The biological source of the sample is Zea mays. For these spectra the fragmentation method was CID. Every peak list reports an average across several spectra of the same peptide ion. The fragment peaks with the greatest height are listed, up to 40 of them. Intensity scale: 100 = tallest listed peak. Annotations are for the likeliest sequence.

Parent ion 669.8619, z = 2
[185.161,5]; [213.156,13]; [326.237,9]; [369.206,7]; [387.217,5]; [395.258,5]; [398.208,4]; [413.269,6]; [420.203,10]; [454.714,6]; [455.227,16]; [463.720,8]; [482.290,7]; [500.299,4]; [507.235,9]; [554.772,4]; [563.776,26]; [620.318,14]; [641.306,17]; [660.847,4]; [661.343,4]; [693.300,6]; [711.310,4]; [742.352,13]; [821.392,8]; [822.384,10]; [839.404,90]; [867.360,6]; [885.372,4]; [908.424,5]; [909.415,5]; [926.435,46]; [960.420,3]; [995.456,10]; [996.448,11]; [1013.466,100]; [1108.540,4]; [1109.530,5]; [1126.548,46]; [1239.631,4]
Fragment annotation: 398.208 = y3, 455.227 = y4, 641.306 = y5, 742.352 = y6, 839.404 = y7, 420.203 = y7^2, 926.435 = y8, 463.720 = y8^2, 1013.466 = y9, 507.235 = y9^2, 1126.548 = y10, 563.776 = y10^2, 1239.631 = y11, 620.318 = y11^2, 213.156 = b2, 326.237 = b3, 413.269 = b4, 500.299 = b5, 821.392 = y7-18, 822.384 = y7-17, 908.424 = y8-18, 909.415 = y8-17, 454.714 = y8-18^2, 995.456 = y9-18, 996.448 = y9-17, 1108.540 = y10-18, 1109.530 = y10-17, 554.772 = y10-18^2, 395.258 = b4-18, 482.290 = b5-18, 185.161 = a2, 660.847 = precursor-18^2, 661.343 = precursor-17^2, 693.300 = internal PTWGNH
Assignment: VLISSPTWGNHK
Match probability: 0.99
Close rivals: none in contention
Modifications: none
Calculated monoisotopic mass: 1337.7092 Da
Cleavages seen: 9 of 11
Stretches of unproven order: N10-K12